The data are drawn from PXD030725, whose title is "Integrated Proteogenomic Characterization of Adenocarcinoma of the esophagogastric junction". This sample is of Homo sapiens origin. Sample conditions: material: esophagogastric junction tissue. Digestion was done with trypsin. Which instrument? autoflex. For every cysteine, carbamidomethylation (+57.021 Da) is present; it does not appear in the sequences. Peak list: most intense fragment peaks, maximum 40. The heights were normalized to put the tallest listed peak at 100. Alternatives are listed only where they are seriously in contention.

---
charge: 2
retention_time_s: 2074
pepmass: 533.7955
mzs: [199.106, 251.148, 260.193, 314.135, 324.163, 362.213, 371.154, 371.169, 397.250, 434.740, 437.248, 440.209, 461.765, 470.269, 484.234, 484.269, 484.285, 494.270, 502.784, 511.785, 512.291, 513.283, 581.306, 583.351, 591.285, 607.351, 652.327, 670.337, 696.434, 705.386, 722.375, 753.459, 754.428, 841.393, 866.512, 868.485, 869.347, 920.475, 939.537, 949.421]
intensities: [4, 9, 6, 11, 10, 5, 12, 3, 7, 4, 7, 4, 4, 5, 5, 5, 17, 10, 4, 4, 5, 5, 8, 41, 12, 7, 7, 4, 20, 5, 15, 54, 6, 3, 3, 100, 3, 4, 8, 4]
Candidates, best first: {"[Delta:H(2)C(2)]-TADGIVSHLK": 0.90}
Share of listed intensity explained: 74%; Bond coverage: 9 of 9; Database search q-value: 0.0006; Protein: Protein disulfide-isomerase A3 (PDIA3, P30101); Measured neutral mass: 1065.576 Da; Order taken from the database: none
Ions assigned:
y8: 868.485
y7: 753.459
y5: 583.351
y6: 696.434
y4: 484.285
b4: 371.154
b3: 314.135
VSH internal: 324.163
HL internal: 251.148
y9: 939.537
y3: 397.250
b7-18: 652.327
IVSH internal: 437.248
y2: 260.193
y9^2: 470.269
b5: 484.234
b9: 920.475
b2: 199.106
y8^2: 434.740
b7: 670.337